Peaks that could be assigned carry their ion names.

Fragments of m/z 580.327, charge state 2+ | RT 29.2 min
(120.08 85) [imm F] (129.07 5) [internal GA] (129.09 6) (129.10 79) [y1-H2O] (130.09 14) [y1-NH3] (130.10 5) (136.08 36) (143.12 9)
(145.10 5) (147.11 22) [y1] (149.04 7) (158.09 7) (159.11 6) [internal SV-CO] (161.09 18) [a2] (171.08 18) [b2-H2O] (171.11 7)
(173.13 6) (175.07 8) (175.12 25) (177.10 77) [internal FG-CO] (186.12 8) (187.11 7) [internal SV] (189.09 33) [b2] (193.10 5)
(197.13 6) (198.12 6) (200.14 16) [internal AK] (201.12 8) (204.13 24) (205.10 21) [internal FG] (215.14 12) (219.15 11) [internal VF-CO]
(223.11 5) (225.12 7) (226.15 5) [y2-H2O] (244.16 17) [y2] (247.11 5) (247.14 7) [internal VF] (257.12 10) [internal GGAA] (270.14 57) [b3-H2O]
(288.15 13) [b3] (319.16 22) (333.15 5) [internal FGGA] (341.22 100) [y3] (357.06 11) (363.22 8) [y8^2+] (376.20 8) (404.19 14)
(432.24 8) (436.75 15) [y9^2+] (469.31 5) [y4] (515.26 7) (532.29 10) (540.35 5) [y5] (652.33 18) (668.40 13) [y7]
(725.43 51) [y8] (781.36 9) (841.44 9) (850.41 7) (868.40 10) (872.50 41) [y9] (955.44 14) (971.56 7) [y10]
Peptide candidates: {"TSVFGGAAKPPK": 0.99}
Elemental formula: C53H86N14O15
Theoretical neutral mass: 1158.6397 Da
Matched intensity: 69%
Protein: Phosphoribulokinase, chloroplastic (At1g32060, P25697)
Residues: 71-82
Observed mass: 1158.639 Da

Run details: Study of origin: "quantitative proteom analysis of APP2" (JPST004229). The sample was sourced from Arabidopsis thaliana. Proteins were subjected to digestion with trypsin. Instrument used: Orbitrap Exploris 480. Fragmentation used: HCD.